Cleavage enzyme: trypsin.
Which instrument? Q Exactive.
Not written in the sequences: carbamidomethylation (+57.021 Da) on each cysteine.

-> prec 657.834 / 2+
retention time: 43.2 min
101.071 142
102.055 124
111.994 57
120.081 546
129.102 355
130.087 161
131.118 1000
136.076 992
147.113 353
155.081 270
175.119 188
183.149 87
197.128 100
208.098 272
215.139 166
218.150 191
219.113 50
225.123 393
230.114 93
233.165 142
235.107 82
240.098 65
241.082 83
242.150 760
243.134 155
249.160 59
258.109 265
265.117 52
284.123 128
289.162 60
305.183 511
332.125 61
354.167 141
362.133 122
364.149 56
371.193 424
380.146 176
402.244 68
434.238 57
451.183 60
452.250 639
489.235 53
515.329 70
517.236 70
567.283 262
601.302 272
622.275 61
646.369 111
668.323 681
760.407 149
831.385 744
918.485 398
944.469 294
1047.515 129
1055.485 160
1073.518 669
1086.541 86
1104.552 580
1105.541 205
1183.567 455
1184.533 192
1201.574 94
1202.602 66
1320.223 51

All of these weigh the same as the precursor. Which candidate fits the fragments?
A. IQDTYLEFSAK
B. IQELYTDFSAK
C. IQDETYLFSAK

Choice B (IQELYTDFSAK). Compare the matched b and y ions: 8 for A, 12 for B and 8 for C.

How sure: confident, 99%
Marked peaks:
- imm Q, 101.07
- imm E, 102.06
- imm F, 120.08
- y1-H2O, 129.10
- y1-NH3, 130.09
- imm Y, 136.08
- y1, 147.11
- int(EL-CO), 215.14
- y2, 218.15
- b2-NH3, 225.12
- int(QE-CO), 230.11
- int(FS), 235.11
- int(QE-H2O), 240.10
- b2, 242.15
- int(EL), 243.13
- int(QE), 258.11
- int(YT), 265.12
- y3, 305.18
- b3-NH3, 354.17
- int(YTD-H2O), 362.13
- int(TDF), 364.15
- b3, 371.19
- int(YTD), 380.15
- y4-H2O, 434.24
- int(TDFS), 451.18
- y4, 452.25
- y5, 567.28
- y6, 668.32
- y7, 831.39
- y8, 944.47
- y9, 1073.52
- y10-H2O, 1183.57
- y10, 1201.57
Probably mixed in: IPGEGTNMLINR, 2+, precursor 657.85. Ions: y1 175.12, y2 289.16, y3 402.24, y4 515.33, y5 646.37, y8 918.49, y10 1104.55